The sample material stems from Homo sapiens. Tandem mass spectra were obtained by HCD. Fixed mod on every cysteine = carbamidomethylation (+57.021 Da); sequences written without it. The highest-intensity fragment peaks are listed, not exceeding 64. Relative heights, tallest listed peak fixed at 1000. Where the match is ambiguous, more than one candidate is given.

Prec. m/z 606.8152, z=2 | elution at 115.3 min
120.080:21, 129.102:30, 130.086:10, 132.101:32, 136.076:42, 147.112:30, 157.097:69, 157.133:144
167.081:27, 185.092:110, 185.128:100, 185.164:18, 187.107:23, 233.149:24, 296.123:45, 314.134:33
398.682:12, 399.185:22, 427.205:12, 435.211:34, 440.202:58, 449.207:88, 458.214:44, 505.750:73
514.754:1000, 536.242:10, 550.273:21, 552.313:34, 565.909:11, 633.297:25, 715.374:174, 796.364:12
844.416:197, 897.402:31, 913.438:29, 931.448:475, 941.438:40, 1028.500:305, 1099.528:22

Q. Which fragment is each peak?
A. y1 (132.101), y2 (233.149), y4 (552.313), y5 (715.374), y6 (844.416), y7 (931.448), y8 (1028.500), y8++ (514.754), y9 (1099.528), y9++ (550.273), b2 (185.128), y7-H2O (913.438), y8-H2O++ (505.750), a2 (157.133), internal PS-CO (157.097), internal PS-H2O (167.081), internal PS (185.092), internal PSE-H2O (296.123), internal PSE (314.134), internal SEYR (536.242), internal PSEYR (633.297), internal PSEYRY (796.364), immonium Y (136.076)

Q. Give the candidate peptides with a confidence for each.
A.
1. LAPSEYRYTL (confidence 99%)

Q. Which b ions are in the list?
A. b2.

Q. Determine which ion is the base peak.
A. m/z 514.754 is labelled y8++, which refers to the last 8 residues (PSEYRYTL), charge 2+.